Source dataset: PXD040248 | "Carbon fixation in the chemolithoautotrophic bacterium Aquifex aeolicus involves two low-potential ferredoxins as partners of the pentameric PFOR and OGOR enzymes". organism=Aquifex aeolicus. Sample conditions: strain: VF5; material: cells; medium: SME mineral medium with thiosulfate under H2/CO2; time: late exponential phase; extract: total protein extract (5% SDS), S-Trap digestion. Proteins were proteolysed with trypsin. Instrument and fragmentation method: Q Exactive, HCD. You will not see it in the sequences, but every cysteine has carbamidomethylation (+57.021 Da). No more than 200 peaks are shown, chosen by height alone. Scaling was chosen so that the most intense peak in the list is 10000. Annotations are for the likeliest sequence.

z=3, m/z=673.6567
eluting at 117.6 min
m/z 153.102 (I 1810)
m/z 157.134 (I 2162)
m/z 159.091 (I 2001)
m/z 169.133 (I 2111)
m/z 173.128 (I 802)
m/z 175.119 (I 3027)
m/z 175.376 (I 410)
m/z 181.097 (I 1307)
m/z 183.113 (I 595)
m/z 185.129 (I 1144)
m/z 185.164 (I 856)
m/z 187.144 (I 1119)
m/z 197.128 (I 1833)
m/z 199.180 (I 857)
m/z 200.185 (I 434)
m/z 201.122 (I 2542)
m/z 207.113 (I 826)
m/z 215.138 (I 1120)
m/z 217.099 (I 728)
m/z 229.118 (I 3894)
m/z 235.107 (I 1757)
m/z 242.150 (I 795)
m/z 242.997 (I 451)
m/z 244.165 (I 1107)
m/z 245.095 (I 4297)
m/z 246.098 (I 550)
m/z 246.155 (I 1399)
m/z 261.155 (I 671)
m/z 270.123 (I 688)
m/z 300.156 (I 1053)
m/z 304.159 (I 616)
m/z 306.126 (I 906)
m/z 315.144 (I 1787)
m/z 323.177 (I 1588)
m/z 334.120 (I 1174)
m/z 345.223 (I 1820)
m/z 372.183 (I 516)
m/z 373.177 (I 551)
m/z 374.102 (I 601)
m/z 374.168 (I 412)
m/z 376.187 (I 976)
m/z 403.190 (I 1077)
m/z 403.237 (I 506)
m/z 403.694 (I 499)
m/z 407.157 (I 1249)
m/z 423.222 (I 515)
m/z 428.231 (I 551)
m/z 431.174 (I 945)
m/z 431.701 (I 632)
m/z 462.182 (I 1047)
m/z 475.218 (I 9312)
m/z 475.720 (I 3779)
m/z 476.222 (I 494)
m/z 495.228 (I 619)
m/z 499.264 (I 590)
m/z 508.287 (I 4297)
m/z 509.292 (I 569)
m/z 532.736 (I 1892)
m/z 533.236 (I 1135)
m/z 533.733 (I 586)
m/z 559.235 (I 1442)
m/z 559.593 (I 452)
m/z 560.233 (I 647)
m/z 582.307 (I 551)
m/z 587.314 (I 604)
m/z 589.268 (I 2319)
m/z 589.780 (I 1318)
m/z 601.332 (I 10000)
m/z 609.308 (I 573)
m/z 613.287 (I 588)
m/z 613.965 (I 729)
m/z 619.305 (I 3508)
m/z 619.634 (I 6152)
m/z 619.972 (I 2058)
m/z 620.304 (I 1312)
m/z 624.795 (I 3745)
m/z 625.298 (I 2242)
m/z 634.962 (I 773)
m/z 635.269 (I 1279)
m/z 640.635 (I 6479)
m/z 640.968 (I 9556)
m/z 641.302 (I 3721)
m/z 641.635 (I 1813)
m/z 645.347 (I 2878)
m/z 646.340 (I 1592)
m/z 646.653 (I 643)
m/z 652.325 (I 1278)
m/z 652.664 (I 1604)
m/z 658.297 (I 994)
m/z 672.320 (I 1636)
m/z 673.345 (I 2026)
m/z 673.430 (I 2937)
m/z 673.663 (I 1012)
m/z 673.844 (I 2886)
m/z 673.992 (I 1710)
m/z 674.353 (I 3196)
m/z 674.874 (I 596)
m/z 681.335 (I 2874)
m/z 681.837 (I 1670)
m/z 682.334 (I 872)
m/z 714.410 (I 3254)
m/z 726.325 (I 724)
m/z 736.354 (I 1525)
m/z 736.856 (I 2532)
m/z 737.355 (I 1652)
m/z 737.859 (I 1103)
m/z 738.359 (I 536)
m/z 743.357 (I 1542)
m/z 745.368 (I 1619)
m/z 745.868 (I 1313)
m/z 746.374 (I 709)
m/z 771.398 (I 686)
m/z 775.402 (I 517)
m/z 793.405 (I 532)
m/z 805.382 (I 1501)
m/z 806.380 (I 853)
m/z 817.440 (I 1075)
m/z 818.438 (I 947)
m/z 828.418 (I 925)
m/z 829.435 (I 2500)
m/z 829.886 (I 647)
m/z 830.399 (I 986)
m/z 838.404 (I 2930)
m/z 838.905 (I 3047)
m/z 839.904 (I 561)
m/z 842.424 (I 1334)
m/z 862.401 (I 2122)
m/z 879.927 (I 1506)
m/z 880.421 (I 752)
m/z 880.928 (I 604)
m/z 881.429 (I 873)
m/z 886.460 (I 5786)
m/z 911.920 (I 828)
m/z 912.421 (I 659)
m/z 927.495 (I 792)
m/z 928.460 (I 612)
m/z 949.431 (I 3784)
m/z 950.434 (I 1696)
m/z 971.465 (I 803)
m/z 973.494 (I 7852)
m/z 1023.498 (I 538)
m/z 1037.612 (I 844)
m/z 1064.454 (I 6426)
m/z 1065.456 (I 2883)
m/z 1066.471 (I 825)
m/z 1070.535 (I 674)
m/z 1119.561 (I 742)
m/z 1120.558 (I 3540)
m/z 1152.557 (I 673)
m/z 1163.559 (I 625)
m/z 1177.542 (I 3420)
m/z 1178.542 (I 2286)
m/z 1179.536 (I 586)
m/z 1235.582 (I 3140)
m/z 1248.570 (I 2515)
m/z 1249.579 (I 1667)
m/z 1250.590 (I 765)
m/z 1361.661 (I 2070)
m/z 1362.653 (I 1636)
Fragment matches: 159.091: W immonium, 169.133: a2, 175.119: y1, 197.128: b2, 246.155: y2, 300.156: int(AID), 323.177: y5++, 345.223: y3, 403.190: y6++, 403.694: y6++ isotope, 428.231: int(WQL), 431.174: int(PM(ox)W), 431.701: y7++, 462.182: int(M(ox)WQ), 475.218: y8++, 475.720: y8++ isotope, 476.222: y8++ 2nd isotope, 499.264: int(WQLA), 508.287: y4, 509.292: y4 isotope, 532.736: y9++, 533.236: y9++ isotope, 533.733: y9++ 2nd isotope, 559.235: int(PM(ox)WQ), 560.233: int(PM(ox)WQ) isotope, 589.268: y10++, 624.795: y11++, 625.298: y11++ isotope, 640.635: y16+++, 640.968: y16+++ isotope, 641.302: y16+++ 2nd isotope, 641.635: y16+++ 3rd isotope, 645.347: y5, 652.325: parent-CH4SO+++, 652.664: parent-CH4SO+++ isotope, 658.297: b5, 672.320: int(PM(ox)WQL), 681.335: y12++, 681.837: y12++ isotope, 682.334: y12++ 2nd isotope, 736.354: y13-H2O++, 736.856: y13-NH3++, 737.355: y13-NH3++ isotope, 737.859: y13-NH3++ 2nd isotope, 738.359: y13-NH3++ 3rd isotope, 743.357: int(PM(ox)WQLA), 745.368: y13++, 745.868: y13++ isotope, 746.374: y13++ 2nd isotope, 805.382: y6, 806.380: y6 isotope, 829.886: y14-NH3++, 838.404: y14++, 838.905: y14++ isotope, 842.424: b7, 862.401: y7, 879.927: y15-CH4SO++, 880.421: y15-CH4SO++ isotope, 880.928: y15-CH4SO++ 2nd isotope, 881.429: y15-CH4SO++ 3rd isotope, 911.920: y15++, 912.421: y15++ isotope, 949.431: y8, 950.434: y8 isotope, 1064.454: y9, 1065.456: y9 isotope, 1070.535: b9, 1177.542: y10, 1178.542: y10 isotope, 1179.536: y10 2nd isotope, 1248.570: y11, 1249.579: y11 isotope, 1250.590: y11 2nd isotope, 1361.661: y12, 1362.653: y12 isotope
Sequence: VPM(ox)WQLAIDSGCHYVAR
Chance of being right: 99%
Modifications: oxidation on M3
Monoisotopic mass: 2017.9502 Da
Error: -1.0 ppm
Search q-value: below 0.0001
Protein: Ferredoxin oxidoreductase beta subunit (forB1, O67255)
Species: Aquifex aeolicus
Precursor neutral mass: 2017.948 Da